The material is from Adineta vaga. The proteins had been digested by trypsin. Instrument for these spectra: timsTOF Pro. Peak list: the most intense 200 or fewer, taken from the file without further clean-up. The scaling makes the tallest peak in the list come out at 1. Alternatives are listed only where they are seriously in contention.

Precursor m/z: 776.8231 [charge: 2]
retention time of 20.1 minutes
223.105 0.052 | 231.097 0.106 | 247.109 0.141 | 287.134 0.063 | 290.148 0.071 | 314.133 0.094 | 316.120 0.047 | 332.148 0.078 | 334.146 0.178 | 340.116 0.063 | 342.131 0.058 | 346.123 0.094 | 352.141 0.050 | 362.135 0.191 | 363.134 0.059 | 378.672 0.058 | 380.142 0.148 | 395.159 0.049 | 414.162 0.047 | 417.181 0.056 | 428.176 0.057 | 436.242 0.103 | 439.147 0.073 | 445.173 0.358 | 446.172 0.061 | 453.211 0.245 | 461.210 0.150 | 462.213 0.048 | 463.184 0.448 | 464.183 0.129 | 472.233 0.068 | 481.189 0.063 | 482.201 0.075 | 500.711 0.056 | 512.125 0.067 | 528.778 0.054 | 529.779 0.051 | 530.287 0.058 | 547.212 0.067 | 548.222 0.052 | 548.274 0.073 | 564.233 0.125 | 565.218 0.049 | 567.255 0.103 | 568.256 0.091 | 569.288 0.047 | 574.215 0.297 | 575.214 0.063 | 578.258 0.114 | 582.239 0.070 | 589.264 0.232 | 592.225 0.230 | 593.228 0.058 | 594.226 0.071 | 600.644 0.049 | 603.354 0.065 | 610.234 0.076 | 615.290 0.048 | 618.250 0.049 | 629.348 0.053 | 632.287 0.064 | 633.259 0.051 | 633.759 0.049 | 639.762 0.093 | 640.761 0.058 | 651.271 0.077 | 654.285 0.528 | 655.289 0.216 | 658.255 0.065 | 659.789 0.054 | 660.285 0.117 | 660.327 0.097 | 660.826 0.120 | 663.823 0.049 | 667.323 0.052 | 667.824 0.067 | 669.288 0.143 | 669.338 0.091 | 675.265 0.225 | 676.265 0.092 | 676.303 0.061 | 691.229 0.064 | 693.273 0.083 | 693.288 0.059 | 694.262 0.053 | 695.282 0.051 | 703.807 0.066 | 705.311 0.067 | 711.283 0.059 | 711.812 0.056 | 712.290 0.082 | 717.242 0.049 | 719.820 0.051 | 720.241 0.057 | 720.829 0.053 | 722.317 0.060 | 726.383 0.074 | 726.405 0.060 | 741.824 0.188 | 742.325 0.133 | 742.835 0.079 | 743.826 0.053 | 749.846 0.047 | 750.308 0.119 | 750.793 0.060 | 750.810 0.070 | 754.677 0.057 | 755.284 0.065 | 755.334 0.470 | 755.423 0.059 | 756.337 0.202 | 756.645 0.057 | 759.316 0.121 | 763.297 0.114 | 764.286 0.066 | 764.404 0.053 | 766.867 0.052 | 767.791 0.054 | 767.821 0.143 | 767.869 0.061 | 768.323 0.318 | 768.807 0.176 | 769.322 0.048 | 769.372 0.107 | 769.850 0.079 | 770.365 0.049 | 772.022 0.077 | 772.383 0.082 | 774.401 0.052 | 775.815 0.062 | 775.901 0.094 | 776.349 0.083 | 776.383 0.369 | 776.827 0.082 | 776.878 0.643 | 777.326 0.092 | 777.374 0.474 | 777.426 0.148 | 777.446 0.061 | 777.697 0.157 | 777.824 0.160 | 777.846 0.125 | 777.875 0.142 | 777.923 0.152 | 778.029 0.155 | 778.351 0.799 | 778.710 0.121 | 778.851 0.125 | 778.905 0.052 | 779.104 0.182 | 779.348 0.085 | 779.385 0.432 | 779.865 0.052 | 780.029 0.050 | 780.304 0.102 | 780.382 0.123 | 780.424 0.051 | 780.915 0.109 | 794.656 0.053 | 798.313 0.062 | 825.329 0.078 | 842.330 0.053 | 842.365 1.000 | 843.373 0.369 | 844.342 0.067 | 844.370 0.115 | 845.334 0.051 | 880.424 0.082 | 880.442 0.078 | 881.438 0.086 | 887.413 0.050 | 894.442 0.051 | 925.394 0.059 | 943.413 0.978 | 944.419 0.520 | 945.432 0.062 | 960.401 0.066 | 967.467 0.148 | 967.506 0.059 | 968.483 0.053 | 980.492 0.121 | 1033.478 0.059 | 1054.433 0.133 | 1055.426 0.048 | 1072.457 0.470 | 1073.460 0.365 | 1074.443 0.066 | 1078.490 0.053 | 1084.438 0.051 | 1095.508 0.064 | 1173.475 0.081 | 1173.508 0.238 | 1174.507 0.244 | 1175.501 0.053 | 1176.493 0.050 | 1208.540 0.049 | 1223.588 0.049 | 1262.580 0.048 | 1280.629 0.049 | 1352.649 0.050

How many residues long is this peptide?
13 residues long.

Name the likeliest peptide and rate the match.
ESYTETSTSNYDR
Estimated confidence: firm, 99%

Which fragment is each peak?
* 290.148 = y2
* 453.211 = y3
* 567.255 = y4
* 654.285 = y5
* 755.334 = y6
* 842.365 = y7
* 943.413 = y8
* 1072.457 = y9
* 1173.508 = y10
* 712.290 = y12 2+
* 380.142 = b3
* 481.189 = b4
* 610.234 = b5
* 711.283 = b6
* 798.313 = b7
* 825.329 = y7-NH3
* 925.394 = y8-H2O
* 1054.433 = y9-H2O
* 578.258 = y10-H2O 2+
* 659.789 = y11-H2O 2+
* 660.285 = y11-NH3 2+
* 362.135 = b3-H2O
* 463.184 = b4-H2O
* 592.225 = b5-H2O
* 693.273 = b6-H2O
* 780.304 = b7-H2O
* 582.239 = a5
* 767.821 = p-H2O 2+
* 768.323 = p-NH3 2+
* 776.827 = p 2+
* 231.097 = internal TE
* 314.133 = internal TET-H2O
* 332.148 = internal TET
* 593.228 = b5-H2O isotope
* 655.289 = y5 isotope
* 756.337 = y6 isotope
* 777.326 = p 2+ isotope
* 843.373 = y7 isotope
* 844.370 = y7 2nd isotope
* 944.419 = y8 isotope
* 1073.460 = y9 isotope
* 1174.507 = y10 isotope
* 1175.501 = y10 2nd isotope

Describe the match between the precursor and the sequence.
The deviation from the calculated m/z of 776.8235 is -0.6 ppm.

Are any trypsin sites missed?
Zero.

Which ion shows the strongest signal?
The signal at m/z 842.365 is annotated y7: the last 7 residues (STSNYDR), charge 1+.